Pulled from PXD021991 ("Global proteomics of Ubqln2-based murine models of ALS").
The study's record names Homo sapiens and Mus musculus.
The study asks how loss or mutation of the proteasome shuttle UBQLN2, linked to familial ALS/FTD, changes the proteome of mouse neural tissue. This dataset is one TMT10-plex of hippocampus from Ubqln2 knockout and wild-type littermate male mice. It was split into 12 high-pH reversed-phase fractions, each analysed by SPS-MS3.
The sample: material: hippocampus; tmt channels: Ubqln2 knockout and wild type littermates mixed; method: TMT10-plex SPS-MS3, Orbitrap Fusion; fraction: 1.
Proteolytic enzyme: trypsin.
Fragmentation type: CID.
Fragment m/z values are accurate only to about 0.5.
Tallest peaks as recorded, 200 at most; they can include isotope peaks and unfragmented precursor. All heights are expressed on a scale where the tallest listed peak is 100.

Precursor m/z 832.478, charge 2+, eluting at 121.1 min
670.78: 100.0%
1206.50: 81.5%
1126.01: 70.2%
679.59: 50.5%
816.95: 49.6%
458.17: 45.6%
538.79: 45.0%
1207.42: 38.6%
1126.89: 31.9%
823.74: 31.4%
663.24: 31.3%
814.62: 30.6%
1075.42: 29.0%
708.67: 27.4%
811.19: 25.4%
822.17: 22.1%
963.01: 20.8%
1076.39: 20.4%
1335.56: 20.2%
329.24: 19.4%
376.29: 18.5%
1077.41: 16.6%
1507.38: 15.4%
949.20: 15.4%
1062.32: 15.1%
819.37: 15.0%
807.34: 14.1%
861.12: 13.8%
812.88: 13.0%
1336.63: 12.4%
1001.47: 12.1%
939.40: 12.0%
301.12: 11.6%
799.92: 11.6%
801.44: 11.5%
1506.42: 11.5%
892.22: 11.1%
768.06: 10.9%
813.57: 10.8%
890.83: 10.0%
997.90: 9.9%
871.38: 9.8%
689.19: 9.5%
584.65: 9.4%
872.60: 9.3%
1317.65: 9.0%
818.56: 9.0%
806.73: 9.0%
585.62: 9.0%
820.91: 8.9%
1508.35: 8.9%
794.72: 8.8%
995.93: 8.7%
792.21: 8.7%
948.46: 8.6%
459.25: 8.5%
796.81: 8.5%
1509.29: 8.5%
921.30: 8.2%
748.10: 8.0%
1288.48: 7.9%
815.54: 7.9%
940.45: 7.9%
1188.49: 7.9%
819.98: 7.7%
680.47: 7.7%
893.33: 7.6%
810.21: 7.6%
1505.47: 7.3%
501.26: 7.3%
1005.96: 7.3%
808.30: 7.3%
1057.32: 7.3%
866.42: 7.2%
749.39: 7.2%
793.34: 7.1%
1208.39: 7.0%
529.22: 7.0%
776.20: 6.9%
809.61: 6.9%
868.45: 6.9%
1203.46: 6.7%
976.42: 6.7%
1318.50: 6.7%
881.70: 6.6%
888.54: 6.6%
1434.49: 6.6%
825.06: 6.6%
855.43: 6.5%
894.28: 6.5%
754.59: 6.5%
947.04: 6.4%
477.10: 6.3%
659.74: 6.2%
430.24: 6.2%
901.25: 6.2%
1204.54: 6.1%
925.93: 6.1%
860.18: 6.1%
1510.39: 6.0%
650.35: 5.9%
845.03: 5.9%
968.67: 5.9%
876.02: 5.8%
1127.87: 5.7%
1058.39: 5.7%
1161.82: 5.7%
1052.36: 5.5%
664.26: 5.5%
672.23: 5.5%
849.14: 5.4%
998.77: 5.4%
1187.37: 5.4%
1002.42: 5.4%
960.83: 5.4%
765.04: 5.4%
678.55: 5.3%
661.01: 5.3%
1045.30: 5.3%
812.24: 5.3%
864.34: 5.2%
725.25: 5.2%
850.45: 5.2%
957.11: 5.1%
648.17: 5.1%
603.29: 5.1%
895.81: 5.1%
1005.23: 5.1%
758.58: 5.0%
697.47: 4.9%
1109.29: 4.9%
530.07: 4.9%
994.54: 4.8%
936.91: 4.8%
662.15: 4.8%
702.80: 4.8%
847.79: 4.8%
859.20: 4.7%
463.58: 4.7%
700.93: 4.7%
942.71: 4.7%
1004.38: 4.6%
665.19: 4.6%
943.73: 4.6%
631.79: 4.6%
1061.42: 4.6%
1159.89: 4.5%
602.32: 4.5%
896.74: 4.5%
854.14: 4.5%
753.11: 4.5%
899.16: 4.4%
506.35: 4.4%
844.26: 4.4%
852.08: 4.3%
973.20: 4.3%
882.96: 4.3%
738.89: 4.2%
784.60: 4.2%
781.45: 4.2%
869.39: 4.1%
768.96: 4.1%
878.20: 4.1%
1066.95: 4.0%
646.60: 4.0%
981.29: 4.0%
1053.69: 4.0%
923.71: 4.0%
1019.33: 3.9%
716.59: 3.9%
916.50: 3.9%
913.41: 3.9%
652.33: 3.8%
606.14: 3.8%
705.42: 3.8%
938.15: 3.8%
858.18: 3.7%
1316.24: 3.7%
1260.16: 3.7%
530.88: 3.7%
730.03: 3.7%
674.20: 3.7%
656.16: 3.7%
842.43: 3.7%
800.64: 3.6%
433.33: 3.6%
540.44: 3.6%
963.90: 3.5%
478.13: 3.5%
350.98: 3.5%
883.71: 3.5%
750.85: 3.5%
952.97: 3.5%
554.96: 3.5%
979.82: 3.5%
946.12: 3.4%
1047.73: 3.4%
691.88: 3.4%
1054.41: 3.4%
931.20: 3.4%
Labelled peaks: y1 +K(+229.16) = 376.29, y3 +WT = 663.24, y4 +E = 792.21, y5 +F = 939.40, y8 +PGI = 1206.50, y9 +E = 1335.56, b1 +(+229.16)-V = 329.24, b2 +E = 458.17, b5 +PGI = 725.25, b7 +FE = 1001.47, b9 +WT = 1288.48, y5-H2O = 921.30, y9-H2O = 1317.65, a1 = 301.12, a2 = 430.24, p-H2O^2+ = 823.74, b2 M+1 = 459.25, y3 M+1 = 664.26, y5 M+1 = 940.45, b7 M+1 = 1002.42, y8 M+1 = 1207.42, y9 M+1 = 1336.63
First choice: (+229.16)-VEPGIFEWTK(+229.16)
ID confidence: possible, 50%
Other contenders: (+229.16)-VEPGLFEWTK(+229.16) (possible, 50%)
I/L variants: identical fragment masses.
Observed mass: 1662.941 Da